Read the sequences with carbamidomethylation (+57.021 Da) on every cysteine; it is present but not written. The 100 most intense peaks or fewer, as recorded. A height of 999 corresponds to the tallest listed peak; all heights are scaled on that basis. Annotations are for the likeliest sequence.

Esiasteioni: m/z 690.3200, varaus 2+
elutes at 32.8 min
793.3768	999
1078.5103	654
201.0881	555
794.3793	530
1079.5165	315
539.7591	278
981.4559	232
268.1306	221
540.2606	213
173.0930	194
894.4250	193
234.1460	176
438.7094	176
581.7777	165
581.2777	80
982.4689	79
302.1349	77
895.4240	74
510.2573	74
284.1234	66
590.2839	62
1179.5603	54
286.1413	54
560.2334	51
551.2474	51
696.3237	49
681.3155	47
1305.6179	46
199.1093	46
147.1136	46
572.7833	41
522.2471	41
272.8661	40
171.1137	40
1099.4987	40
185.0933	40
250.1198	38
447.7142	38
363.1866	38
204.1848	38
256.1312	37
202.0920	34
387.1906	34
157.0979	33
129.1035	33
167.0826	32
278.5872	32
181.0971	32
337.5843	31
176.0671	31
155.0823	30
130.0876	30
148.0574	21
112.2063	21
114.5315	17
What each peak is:
129.1035 → y1-H2O
130.0876 → y1-NH3
147.1136 → y1
155.0823 → internal PG
157.0979 → internal PS-CO
167.0826 → internal PS-H2O
171.1137 → internal TP-CO
173.0930 → a2
181.0971 → internal TP-H2O
185.0933 → internal PS
199.1093 → internal TP
201.0881 → b2
202.0920 → b2 isotope
234.1460 → y2
256.1312 → internal TPG
268.1306 → internal TPS-H2O
284.1234 → b3-H2O
286.1413 → internal TPS
302.1349 → b3
363.1866 → y3
387.1906 → internal TPST
438.7094 → y8-H2O++
447.7142 → y8++
510.2573 → y4
539.7591 → y10++
540.2606 → y10++ isotope
581.2777 → y11-H2O++
590.2839 → y11++
681.3155 → precursor-H2O++
696.3237 → y6
793.3768 → y7
794.3793 → y7 isotope
894.4250 → y8
895.4240 → y8 isotope
981.4559 → y9
1078.5103 → y10
1079.5165 → y10 isotope
1179.5603 → y11
Plausible peptides: {"AETPSTPGEFESK": "90%"}
Monoisotopic mass: 1378.6252 Da
Error: +0.2 ppm
Matched intensity: 88%
Bonds covered: 10 of 12
Protein's organism: Homo sapiens

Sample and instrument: This one is from Homo sapiens. For these spectra the fragmentation method was HCD.